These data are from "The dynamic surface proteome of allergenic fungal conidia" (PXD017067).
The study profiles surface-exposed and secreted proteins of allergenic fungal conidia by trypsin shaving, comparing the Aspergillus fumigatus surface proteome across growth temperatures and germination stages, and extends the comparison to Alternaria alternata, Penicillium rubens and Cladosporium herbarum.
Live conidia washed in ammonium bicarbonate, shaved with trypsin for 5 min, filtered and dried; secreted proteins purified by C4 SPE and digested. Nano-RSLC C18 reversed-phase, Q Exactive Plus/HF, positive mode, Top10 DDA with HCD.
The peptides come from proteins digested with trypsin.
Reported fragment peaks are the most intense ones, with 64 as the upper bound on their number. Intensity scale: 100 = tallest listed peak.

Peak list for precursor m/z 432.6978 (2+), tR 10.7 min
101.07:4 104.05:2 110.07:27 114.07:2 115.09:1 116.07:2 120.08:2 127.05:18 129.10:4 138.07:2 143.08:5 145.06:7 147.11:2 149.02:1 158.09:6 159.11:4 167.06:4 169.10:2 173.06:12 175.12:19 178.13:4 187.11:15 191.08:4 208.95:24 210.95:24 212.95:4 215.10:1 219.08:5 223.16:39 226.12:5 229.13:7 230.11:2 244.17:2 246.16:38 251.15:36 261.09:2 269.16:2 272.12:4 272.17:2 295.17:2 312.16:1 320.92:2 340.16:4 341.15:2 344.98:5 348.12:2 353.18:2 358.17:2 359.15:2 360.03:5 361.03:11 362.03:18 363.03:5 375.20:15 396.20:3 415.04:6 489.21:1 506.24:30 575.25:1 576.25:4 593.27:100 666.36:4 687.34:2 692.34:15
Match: GDVSMEAR
Match confidence: near certain, 99%
PTMs: none
Molecular formula: C33H57N11O14S
Mass error: +0.4 ppm
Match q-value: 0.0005
Protein match: Glucan endo-1,3-beta-D-glucosidase 1 (AFUA_1G04260, Q4WJZ7)
Observed mass: 863.381 Da
Termini: one end was not made by the enzyme
Order not fixed by the main ion series: G1-D2
Peak labels:
101.07 4 ?
104.05 2 M immonium
110.07 27 ?
114.07 2 ?
115.09 1 ?
116.07 2 ?
120.08 2 ?
127.05 18 ?
129.10 4 ?
138.07 2 ?
143.08 5 ?
145.06 7 a2
147.11 2 ?
149.02 1 ?
158.09 6 y1-NH3
159.11 4 int VS-CO
167.06 4 ?
169.10 2 int VS-H2O
173.06 12 b2
175.12 19 y1
178.13 4 ?
187.11 15 int VS
191.08 4 int SM-CO
208.95 24 ?
210.95 24 ?
212.95 4 ?
215.10 1 int DV
219.08 5 int SM
223.16 39 ?
226.12 5 ?
229.13 7 y2-NH3
230.11 2 ?
244.17 2 ?
246.16 38 y2
251.15 36 ?
261.09 2 int ME
269.16 2 ?
272.12 4 b3
272.17 2 ?
295.17 2 ?
312.16 1 ?
320.92 2 ?
340.16 4 ?
341.15 2 b4-H2O
344.98 5 ?
348.12 2 int SME
353.18 2 ?
358.17 2 y3-NH3
359.15 2 b4
360.03 5 ?
361.03 11 ?
362.03 18 ?
363.03 5 ?
375.20 15 y3
396.20 3 ?
415.04 6 ?
489.21 1 y4-NH3
506.24 30 y4
575.25 1 y5-H2O
576.25 4 y5-NH3
593.27 100 y5
666.36 4 ?
687.34 2 ?
692.34 15 y6